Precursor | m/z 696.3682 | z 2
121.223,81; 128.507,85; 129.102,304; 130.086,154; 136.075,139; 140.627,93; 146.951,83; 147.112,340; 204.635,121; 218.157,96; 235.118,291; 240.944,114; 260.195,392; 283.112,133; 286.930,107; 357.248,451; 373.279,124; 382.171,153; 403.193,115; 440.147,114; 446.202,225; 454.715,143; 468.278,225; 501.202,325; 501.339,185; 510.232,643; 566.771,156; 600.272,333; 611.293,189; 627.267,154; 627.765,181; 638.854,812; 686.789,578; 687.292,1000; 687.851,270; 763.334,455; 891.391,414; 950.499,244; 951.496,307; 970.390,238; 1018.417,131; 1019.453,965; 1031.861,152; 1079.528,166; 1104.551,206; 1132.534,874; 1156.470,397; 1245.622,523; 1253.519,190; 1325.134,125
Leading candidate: DRGGDVYQQLLK
Confidence in the match: 99%
Modifications: none; Error: +1.0 ppm; Share of listed intensity explained: 54%; Precursor neutral mass: 1390.722 Da; Specificity: one end was not made by the enzyme
Annotated peaks:
121.223,81 (n/a); 128.507,85 (n/a); 129.102,304 (y(1)-H2O); 130.086,154 (y(1)-NH3); 136.075,139 (Imm-Y); 140.627,93 (n/a); 146.951,83 (n/a); 147.112,340 (y(1)); 204.635,121 (n/a); 218.157,96 (n/a); 235.118,291 (n/a); 240.944,114 (n/a); 260.195,392 (y(2)); 283.112,133 (n/a); 286.930,107 (n/a); 357.248,451 (n/a); 373.279,124 (y(3)); 382.171,153 (b(7) 2+); 403.193,115 (n/a); 440.147,114 (n/a); 446.202,225 (b(8) 2+); 454.715,143 (n/a); 468.278,225 (n/a); 501.202,325 (b(5)); 501.339,185 (y(4)); 510.232,643 (b(9) 2+); 566.771,156 (b(10) 2+); 600.272,333 (b(6)); 611.293,189 (n/a); 627.267,154 (n/a); 627.765,181 (n/a); 638.854,812 (y(11) 2+); 686.789,578 (n/a); 687.292,1000 (n/a); 687.851,270 (prec-NH3 2+); 763.334,455 (b(7)); 891.391,414 (b(8)); 950.499,244 (n/a); 951.496,307 (n/a); 970.390,238 (n/a); 1018.417,131 (n/a); 1019.453,965 (b(9)); 1031.861,152 (n/a); 1079.528,166 (n/a); 1104.551,206 (n/a); 1132.534,874 (b(10)); 1156.470,397 (n/a); 1245.622,523 (b(11)); 1253.519,190 (n/a); 1325.134,125 (n/a)

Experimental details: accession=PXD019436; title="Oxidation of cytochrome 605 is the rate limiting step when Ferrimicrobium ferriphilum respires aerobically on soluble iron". Taxon: Ferrimicrobium acidiphilum DSM 19497. The sample: strain: DSM 19497; material: cells. Digestion of the proteins employed trypsin. Instrument: Orbitrap Fusion, HCD.